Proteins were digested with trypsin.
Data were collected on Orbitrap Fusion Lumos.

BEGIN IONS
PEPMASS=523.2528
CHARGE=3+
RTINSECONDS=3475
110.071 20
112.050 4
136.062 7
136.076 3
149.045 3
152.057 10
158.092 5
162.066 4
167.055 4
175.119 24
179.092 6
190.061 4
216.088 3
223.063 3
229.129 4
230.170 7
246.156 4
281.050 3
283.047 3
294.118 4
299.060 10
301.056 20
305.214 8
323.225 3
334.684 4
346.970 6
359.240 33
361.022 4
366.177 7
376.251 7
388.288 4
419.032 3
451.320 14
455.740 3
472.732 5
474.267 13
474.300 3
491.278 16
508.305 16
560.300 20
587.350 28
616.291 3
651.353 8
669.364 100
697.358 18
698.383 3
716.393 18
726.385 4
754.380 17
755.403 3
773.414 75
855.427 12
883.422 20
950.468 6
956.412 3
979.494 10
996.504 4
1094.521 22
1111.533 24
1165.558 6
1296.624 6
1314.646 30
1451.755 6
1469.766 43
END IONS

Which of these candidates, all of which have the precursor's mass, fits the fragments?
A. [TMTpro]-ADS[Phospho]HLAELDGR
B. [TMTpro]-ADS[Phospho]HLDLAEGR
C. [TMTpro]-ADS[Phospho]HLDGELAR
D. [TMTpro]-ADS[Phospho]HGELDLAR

Which one? D, [TMTpro]-ADS[Phospho]HGELDLAR. b and y ions matched to peaks: 5 for A, 5 for B, 7 for C and 10 for D.

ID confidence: 99%
Assigned peaks: 110.07 is immonium H | 158.09 is y1-NH3 | 175.12 is y1 | 229.13 is y2-NH3 | 246.16 is y2 | 305.21 is whole tag | 359.24 is y3 | 376.25 is b1 | 455.74 is y8(2+) | 474.27 is y4 | 491.28 is b2 | 560.30 is b3-H3PO4 | 587.35 is y5 | 697.36 is b4-H3PO4 | 698.38 is y6-H2O | 716.39 is y6 | 754.38 is b5-H3PO4 | 755.40 is y7-H2O | 773.41 is y7 | 883.42 is b6-H3PO4 | 979.49 is y9-H3PO4 | 996.50 is b7-H3PO4 | 1094.52 is y10-H3PO4 | 1111.53 is b8-H3PO4